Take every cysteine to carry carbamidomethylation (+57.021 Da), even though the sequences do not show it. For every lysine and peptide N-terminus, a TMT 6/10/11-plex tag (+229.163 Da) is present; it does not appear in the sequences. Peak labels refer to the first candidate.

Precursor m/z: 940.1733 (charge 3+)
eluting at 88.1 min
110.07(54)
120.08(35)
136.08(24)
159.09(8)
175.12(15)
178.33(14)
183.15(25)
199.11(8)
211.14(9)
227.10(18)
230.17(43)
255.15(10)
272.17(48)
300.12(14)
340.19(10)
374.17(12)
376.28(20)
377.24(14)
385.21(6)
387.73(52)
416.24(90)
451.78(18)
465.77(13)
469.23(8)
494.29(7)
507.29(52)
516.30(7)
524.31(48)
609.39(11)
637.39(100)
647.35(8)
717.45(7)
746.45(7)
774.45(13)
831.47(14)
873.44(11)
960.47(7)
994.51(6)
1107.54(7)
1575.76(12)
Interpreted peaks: 175.12 = y1, 272.17 = y2, 647.35 = y5, 873.44 = y7, 960.47 = y8, 1107.54 = y9, 1575.76 = y13, 994.51 = y17^2, 377.24 = b1, 524.31 = b2, 637.39 = b3, 774.45 = b4, 387.73 = b4^2, 831.47 = b5, 416.24 = b5^2, 465.77 = b6^2, 516.30 = b7^2, 255.15 = y2-NH3, 507.29 = b7-H2O^2, 609.39 = a3, 746.45 = a4, 183.15 = internal-PI-CO, 199.11 = internal-PE-CO, 211.14 = internal-PI, 227.10 = internal-PE, 340.19 = internal-PIE, 374.17 = internal-PEF, 469.23 = internal-PIEE, 110.07 = immonium H, 120.08 = immonium F, 230.17 = tag ion
Assignment: FFLHGVTLVPIEEFSPEFVEPR (secure)
Elemental formula: C133[13C]4H201N28[15N]O35
Calculated mass: 2817.4944 Da
Intensity explained: 87%
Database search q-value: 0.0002
Source protein: Laminin subunit alpha-5 (LAMA5, O15230)
Residues: 1182-1203
Observed mass: 2817.498 Da

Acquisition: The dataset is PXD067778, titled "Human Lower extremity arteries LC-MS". The origin of the sample is Homo sapiens. Sample details: material: lower extremity artery. Proteolysis: trypsin. MS2 spectra: HCD, acquired on TripleTOF 5600.